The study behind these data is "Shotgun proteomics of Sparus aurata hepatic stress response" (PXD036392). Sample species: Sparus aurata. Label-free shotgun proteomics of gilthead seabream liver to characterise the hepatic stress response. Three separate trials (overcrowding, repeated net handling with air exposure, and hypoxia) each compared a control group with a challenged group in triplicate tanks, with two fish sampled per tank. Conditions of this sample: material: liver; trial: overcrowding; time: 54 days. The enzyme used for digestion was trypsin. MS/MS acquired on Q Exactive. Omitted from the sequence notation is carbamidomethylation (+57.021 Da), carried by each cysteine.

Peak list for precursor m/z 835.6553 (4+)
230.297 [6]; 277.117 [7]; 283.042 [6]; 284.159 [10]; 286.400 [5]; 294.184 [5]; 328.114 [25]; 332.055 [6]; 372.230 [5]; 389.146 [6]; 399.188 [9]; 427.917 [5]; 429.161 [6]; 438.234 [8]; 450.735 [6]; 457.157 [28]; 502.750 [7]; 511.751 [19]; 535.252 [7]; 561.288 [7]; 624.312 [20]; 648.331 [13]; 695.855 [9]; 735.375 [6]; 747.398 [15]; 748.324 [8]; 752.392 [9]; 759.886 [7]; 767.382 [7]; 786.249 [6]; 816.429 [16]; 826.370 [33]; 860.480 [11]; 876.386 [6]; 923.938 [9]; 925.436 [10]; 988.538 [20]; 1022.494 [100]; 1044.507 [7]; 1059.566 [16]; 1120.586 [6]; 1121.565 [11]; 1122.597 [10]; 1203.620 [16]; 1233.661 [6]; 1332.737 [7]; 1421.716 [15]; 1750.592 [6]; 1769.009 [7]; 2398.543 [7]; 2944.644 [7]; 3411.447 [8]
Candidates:
1) LPPGGLSFIDHVVGNQPDDEMVPVSDWYQK 0.90
Molecular formula: C151H223N37O47S | Precursor mass error: +0.1 ppm | Intensity explained: 56% | Cleavages seen: 11 of 29 | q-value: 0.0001 | Protein: 4-hydroxyphenylpyruvate dioxygenase (hpda, A0A671TRB6) | Position in protein: 174-203 | Organism: Sparus aurata | Observed mass: 3338.592 Da
Explained peaks: 284.159 -> internal PVS; 328.114 -> internal PDD; 389.146 -> internal SDW; 399.188 -> internal PVSD; 438.234 -> y3; 457.157 -> internal PDDE; 502.750 -> y8-H2O++; 511.751 -> y8++; 561.288 -> y9++; 624.312 -> y4; 748.324 -> internal PVSDWY; 752.392 -> b15++; 816.429 -> b16++; 826.370 -> y6; 925.436 -> y7; 1022.494 -> y8; 1044.507 -> b20++; 1121.565 -> y9; 1233.661 -> b12; 1332.737 -> b13